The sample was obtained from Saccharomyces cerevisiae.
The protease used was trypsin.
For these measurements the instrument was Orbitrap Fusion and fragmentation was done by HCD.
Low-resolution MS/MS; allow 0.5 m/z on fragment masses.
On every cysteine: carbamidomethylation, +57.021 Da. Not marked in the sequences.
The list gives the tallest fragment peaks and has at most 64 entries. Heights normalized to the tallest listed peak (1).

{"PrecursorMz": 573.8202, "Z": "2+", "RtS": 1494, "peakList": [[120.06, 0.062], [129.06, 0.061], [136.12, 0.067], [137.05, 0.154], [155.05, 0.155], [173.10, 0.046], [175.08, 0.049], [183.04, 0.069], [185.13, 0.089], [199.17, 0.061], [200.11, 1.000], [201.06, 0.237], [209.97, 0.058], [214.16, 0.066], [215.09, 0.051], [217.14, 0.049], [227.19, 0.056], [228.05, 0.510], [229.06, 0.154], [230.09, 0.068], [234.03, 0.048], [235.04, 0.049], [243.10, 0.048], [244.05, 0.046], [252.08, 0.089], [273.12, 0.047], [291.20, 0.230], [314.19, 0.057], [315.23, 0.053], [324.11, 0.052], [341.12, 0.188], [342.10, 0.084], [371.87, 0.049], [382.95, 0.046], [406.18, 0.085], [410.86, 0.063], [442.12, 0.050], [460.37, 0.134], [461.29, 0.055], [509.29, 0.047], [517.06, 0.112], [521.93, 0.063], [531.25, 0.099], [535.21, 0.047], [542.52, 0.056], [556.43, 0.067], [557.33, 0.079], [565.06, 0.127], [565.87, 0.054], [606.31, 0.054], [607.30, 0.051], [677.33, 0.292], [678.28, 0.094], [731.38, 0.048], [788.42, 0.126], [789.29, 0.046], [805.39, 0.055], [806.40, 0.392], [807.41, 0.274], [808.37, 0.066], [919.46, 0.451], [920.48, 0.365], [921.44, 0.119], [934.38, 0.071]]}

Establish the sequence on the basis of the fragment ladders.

The precursor is at m/z 573.8202, its charge is 2+, and its neutral mass is 1145.626 Da.

For the y series, read from the C-terminus and start from water plus a proton (19.018):
y(n) 155.05: +136.03 = an unassigned stretch
y(n) 291.20: +136.15 = an unassigned stretch
y(n) 406.18: +114.98 = D
y(n) 535.21: +129.03 = E
y(n) 606.31: +71.10 = A
y(n) 677.33: +71.02 = A
y(n) 806.40: +129.07 = E
y(n) 919.46: +113.06 = L/I
Mass difference, last y ion to MH+: 227.17 = a gap consistent with A + R, or K/Q + V, or L/I + N

Start at 1.007 (a proton) and follow the b series from the N-terminus:
b2 228.05: +227.04 = a gap consistent with A + R, or K/Q + V, or L/I + N
b3 341.12: +113.07 = L/I

Together the steps give [227.04]LEAAED[136.15][136.03], with each open stretch written as its mass. Each L may be isoleucine.

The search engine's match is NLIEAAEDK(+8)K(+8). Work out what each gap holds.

NL weighs 227.127, for the gap of 227.04.
K(+8) weighs 136.109, for the gap of 136.15.
K(+8) weighs 136.109, for the gap of 136.03.
The peptide's calculated mass is 1145.626 Da.

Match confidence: 99%
Peak identities:
ion	m/z
y1-H2O	137.05
y1	155.05
a2	200.11
b2-H2O	209.97
b2	228.05
y2-H2O	273.12
y2	291.20
b3-NH3	324.11
b3	341.12
y3	406.18
a4	442.12
y8²⁺	460.37
y4	535.21
precursor-H2O²⁺	565.06
y5	606.31
y6	677.33
y6 iso1	678.28
y7-H2O	788.42
y7	806.40
y8	919.46